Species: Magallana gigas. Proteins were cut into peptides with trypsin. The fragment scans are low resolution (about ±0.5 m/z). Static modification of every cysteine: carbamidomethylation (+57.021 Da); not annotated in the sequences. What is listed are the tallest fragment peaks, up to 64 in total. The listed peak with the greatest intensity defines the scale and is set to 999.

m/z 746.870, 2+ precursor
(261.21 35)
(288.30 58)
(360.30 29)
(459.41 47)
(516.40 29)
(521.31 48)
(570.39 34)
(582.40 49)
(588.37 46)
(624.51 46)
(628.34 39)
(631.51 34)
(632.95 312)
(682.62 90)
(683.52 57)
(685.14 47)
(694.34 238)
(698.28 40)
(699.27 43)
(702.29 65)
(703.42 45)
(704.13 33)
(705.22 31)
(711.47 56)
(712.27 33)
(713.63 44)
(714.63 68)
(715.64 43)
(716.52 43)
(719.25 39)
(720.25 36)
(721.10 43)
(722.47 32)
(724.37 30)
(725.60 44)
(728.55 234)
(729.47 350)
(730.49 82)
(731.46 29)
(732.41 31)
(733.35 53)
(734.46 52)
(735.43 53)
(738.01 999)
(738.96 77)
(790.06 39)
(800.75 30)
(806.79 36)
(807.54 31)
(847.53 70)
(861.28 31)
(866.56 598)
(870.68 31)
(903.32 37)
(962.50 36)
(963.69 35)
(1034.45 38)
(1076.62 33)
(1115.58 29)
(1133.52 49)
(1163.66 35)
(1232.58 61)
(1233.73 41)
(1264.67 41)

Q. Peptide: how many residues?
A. Residues: 13.

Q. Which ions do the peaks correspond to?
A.
mz,ion
261.21,y2+
360.30,y3+
459.41,y4+
570.39,y5-H2O+
588.37,y5+
628.34,b6-H2O+
632.95,y11++
682.62,y12++
738.01,prec-H2O++
847.53,y7+
962.50,y8+
1034.45,b9+
1076.62,y9+
1115.58,b10-H2O+
1133.52,b10+
1163.66,y10+
1232.58,b11+
1233.73,b11+ isotope
1264.67,y11+

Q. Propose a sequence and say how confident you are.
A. EVTSNDMKEVVNK
Probability: 99%

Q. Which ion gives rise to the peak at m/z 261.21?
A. m/z: 261.21 | Ion: y2+ | Description: the last 2 residues (NK), charge 1+

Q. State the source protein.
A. Small ribosomal subunit protein eS1 (CGI_10019707, K1QPM8), residues 217 to 229 (shared; other genes: 8).

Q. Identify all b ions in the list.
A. b9, b10 and b11.